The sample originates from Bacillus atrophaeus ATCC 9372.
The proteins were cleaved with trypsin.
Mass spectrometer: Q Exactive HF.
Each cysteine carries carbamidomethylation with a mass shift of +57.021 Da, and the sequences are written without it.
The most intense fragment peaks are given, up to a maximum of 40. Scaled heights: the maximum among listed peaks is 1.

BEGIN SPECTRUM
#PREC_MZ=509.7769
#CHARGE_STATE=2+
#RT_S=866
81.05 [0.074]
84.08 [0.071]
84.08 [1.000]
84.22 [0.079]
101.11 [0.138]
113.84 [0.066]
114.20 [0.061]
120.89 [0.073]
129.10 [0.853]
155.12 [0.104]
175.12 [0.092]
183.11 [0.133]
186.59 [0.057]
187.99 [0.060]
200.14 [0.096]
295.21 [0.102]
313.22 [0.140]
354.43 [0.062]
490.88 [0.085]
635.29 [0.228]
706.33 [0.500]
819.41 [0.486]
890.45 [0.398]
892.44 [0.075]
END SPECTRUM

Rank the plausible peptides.
KAIASNMQR (prob. 99%)

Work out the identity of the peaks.
mz,ion
84.08,imm(K-NH3)
101.11,a1
175.12,y1
183.11,b2-NH3
200.14,b2
295.21,b3-H2O
313.22,b3
635.29,y5
706.33,y6
819.41,y7
890.45,y8

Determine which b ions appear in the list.
b2 and b3.

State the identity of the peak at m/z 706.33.
At m/z 706.33: y6, corresponding to the last 6 residues (ASNMQR), charge 1+.